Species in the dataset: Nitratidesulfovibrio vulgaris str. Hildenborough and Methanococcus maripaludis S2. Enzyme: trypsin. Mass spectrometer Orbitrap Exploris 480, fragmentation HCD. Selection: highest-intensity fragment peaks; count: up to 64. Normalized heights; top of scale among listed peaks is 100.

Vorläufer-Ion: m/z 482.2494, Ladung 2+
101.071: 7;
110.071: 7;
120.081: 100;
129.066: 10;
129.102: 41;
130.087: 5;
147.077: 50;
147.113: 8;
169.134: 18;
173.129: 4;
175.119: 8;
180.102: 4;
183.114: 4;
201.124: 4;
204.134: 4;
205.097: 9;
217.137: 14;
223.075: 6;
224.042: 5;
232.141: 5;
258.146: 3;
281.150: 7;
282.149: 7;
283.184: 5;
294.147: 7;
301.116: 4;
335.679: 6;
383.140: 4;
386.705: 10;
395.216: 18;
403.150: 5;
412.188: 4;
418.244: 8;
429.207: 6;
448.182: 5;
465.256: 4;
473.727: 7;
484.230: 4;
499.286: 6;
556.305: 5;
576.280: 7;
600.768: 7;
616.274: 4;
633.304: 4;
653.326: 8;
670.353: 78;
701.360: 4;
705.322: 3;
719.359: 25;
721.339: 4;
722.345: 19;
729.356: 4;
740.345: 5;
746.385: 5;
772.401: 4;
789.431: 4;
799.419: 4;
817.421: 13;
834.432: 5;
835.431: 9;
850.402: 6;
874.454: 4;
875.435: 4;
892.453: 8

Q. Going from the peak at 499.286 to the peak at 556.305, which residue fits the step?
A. Spacing 57.019 -> glycine (G), residue mass 57.021.

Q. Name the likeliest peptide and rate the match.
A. AGLKEGNFGA
Match confidence: firm

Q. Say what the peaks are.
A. y2 at 147.077, y3 at 294.147, y7 at 722.345, y8 at 835.431, y9 at 892.453, b2 at 129.066, b5 at 499.286, b6 at 556.305, b7 at 670.353, b7^2 at 335.679, b8 at 817.421, b9 at 874.454, y5-NH3 at 448.182, y7-NH3 at 705.322, y9-NH3 at 875.435, b7-NH3 at 653.326, b8-H2O at 799.419, b9-NH3^2 at 429.207, a2 at 101.071, a8 at 789.431, internal FG at 205.097, internal KE at 258.146, internal EGN at 301.116, imm(F) at 120.081

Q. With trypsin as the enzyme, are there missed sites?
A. The enzyme failed to cut after K4, giving a count of 1.

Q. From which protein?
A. 5,10-methylenetetrahydromethanopterin reductase (mer, Q6M159, Methanococcus maripaludis), residues 249 to 258.